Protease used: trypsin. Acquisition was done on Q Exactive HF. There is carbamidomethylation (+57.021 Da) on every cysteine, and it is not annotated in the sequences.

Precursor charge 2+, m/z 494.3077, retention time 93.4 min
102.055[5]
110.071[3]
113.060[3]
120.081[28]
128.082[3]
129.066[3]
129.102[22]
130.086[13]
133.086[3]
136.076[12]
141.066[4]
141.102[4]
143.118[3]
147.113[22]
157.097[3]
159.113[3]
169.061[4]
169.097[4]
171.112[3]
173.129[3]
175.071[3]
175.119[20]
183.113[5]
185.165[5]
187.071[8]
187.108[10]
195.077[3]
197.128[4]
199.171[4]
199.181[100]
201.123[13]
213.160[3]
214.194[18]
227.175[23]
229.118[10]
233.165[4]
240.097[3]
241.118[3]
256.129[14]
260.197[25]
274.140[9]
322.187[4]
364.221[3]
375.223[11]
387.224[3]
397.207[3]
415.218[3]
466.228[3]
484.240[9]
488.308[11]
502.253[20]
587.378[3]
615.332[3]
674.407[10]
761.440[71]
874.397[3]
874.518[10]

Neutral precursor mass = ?
986.601 Da, calculated as (m/z − 1.00728) × 2.

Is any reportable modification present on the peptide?
Negative.

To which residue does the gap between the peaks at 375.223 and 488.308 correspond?
The observed gap, 113.085, agrees with the residue mass of leucine or isoleucine (L/I), 113.084.

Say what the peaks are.
y1-18	129.102
y1-17	130.086
y1	147.113
internal SV-28	159.113
internal SV-18	169.097
internal LS-28	173.129
internal SS	175.071
internal LS-18	183.113
internal VL-28	185.165
internal SV	187.108
a2	199.181
internal LS	201.123
internal VL	213.160
b2	227.175
internal LD	229.118
internal SSV-18	256.129
y2	260.197
internal SSV	274.140
y3	375.223
internal LSSV	387.224
internal SVLD	415.218
y4	488.308
y5	587.378
y6	674.407
y7	761.440
y8	874.518

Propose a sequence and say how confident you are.
LLSSVLDIK
P(correct): 0.99

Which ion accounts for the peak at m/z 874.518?
Assignment for m/z 874.518: y8, i.e. the last 8 residues (LSSVLDIK), charge 1+.

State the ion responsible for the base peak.
The m/z 199.181 peak is a2, meaning the first 2 residues (LL), charge 1+, minus CO.

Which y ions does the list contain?
y1, y2, y3, y4, y5, y6, y7 and y8.